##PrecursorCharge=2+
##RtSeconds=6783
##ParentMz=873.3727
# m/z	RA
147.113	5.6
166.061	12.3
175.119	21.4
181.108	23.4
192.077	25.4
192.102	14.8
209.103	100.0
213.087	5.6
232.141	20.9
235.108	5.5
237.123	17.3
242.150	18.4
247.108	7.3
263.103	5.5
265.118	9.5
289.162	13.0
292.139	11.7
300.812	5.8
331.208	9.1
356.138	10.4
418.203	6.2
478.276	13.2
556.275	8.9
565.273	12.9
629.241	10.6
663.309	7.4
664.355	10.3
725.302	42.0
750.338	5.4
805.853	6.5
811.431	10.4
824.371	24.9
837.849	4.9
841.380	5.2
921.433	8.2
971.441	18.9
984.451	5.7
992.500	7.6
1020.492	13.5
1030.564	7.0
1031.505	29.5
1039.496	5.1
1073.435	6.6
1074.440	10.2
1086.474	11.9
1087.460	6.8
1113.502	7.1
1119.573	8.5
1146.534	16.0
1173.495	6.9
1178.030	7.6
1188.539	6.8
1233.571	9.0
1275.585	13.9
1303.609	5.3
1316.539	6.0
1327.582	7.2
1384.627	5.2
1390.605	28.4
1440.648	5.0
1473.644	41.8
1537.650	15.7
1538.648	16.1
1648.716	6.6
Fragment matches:
y1+ 175.119
a2+ 181.108
b2+ 209.103
y2+ 232.141
b3-CH4SO+ 292.139
y3+ 331.208
b3+ 356.138
y4+ 478.276
y5+ 664.355
y13-CH4SO++ 805.853
y6+ 811.431
y13++ 837.849
y8+ 1031.505
y9+ 1146.534
y10+ 1275.585
y11+ 1390.605
y12-CH4SO+ 1473.644
y12+ 1537.650
y12+ M+1 1538.648
Possible identities:
  AHM[Oxidation]DEDGYFWFVGR | 99%
Modified residues: oxidation on M3 | Formula: C80H104N20O23S | Error: +0.3 ppm | Explained intensity: 47% | Backbone bonds with an ion: 12 of 13 | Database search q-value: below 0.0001 | Protein: Acyl-coenzyme A synthetase ACSM5, mitochondrial (Acsm5, Q6AYT9) | Position in protein: 456-469 | Protein's organism: Rattus norvegicus | Order not shown by the fragments: G7-Y8
Probably mixed in: YTEEELRVPADETDFVC[Carbamidomethyl]FEGGR, charge 3, m/z 873.73; its peaks: b2+ 265.118, y3+ 289.162, y4+ 418.203, y5+ 565.273, y6+ 725.302, y7+ 824.371, b7+ 921.433, y8+ 971.441, b8+ 1020.492, b11+ 1303.609

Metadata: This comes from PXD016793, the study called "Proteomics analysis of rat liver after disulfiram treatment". The origin of the sample is Rattus norvegicus. The sample: strain: Sprague-Dawley; material: liver; treatment: none (standard diet alone); dose: 0 mg/kg body weight; medium: standard diet; time: 12 weeks. Digestion of the proteins employed trypsin. Instrument: Q Exactive (fragmentation by HCD).